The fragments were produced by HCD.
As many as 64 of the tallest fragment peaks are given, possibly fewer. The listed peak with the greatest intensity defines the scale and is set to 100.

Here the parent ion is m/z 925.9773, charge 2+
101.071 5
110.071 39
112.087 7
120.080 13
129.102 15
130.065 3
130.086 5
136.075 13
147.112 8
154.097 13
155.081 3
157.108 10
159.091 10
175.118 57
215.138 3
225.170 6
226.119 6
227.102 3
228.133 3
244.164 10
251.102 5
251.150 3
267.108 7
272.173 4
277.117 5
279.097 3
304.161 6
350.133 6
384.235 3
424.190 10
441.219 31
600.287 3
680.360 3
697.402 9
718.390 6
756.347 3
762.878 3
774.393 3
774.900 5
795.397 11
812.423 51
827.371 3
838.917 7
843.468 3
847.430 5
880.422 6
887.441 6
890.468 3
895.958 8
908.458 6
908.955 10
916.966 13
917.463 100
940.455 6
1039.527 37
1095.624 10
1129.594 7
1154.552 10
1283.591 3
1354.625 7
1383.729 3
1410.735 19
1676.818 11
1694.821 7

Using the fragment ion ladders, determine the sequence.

Converting the precursor at m/z 925.9773 (2+) to neutral mass gives 1849.940 Da.

y series, read from the C-terminus, beginning at water plus a proton (19.018):
y1 175.118: +156.100 = R
y2 304.161: +129.043 = E
y3 441.219: +137.058 = H
y5 756.347: +315.128 = a gap that could be E + W
y6 827.371: +71.024 = A
y7 940.455: +113.084 = L/I
y8 1039.527: +99.072 = V
y9 1154.552: +115.025 = D
y10 1283.591: +129.039 = E
y11 1354.625: +71.034 = A
y? 1694.821: +340.196 = an unread stretch
MH+ exceeds the last y ion by 156.13, corresponding to R

b series | from N-terminus | start H+ (1.007):
b? 384.235: +383.228 = an unread stretch
b? 697.402: +313.167 = an unread stretch
b? 812.423: +115.021 = D
b? 1095.624: +283.201 = an unread stretch
b? 1410.735: +315.111 = a gap that could be E + W
b? 1676.818: +266.083 = a gap that could be E + H
Step from the last b ion to MH+ less water: 156.12 = R

Given the precursor mass, the b ion at 384.235 and the y ion at 1694.821 break bonds that are 227.10 apart: an unread stretch
Given the precursor mass, the b ion at 384.235 and the y ion at 1354.625 break bonds that are 113.09 apart: L/I

Reading, N- to C-terminus: R[gap 227.10]LAEDVLA[gap 315.111]HER (unresolved stretches are given as masses). Leu and Ile weigh the same, so both are written L.

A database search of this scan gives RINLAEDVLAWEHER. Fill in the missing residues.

- IN: calculated 227.127, observed 227.10
- WE: calculated 315.122, observed 315.111
The peptide's calculated mass is 1849.943 Da.

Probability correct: 99%
Fragment annotation: [(917.463, "prec-NH3++"), (175.118, "y(1)"), (812.423, "b(7)"), (110.071, "H immonium"), (1039.527, "y(8)"), (441.219, "y(3)"), (1410.735, "b(12)"), (916.966, "prec-H2O++"), (1676.818, "b(14)"), (795.397, "b(7)-NH3"), (424.190, "y(3)-NH3"), (1154.552, "y(9)"), (157.108, "y(1)-H2O"), (159.091, "W immonium"), (1095.624, "b(10)"), (697.402, "b(6)"), (267.108, "internal EH"), (1694.821, "y(14)"), (1354.625, "y(11)"), (112.087, "R-NH3 immonium"), (838.917, "b(14)++"), (940.455, "y(7)"), (304.161, "y(2)"), (774.900, "b(13)++ 13C"), (756.347, "y(5)"), (1283.591, "y(10)"), (384.235, "b(3)"), (228.133, "internal IN"), (774.393, "b(13)++"), (827.371, "y(6)"), (680.360, "b(6)-NH3")]